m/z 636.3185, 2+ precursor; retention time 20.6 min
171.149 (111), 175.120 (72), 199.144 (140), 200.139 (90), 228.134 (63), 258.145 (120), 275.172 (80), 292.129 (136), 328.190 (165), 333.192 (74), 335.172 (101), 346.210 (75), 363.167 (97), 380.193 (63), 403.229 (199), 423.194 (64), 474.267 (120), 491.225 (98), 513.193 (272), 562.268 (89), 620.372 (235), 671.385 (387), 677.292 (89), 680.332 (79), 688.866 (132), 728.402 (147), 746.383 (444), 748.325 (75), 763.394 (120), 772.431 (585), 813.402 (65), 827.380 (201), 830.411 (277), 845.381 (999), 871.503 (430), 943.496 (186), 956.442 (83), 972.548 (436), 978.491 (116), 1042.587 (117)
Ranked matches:
1. VVEVPADNDWK 0.99
Modifications: none
Precursor neutral mass: 1270.622 Da
Residues the ladder does not order: N8-D9, W10-K11
Identified fragments: {"171.149": "a2", "199.144": "b2", "328.190": "b3", "333.192": "y2", "423.194": "y7++", "513.193": "internal PADND", "562.268": "y4", "677.292": "y5", "748.325": "y6", "827.380": "y7-H2O", "845.381": "y7"}

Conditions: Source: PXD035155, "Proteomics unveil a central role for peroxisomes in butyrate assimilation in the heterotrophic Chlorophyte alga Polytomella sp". Sample origin: Polytomella sp. SAG 198.80. The sample: strain: SAG 198.80; material: cells; medium: HAP medium with acetate (1 gC/L); time: exponential growth phase. The enzyme used for digestion was trypsin. The mass spectrometer used for acquisition was Q Exactive HF.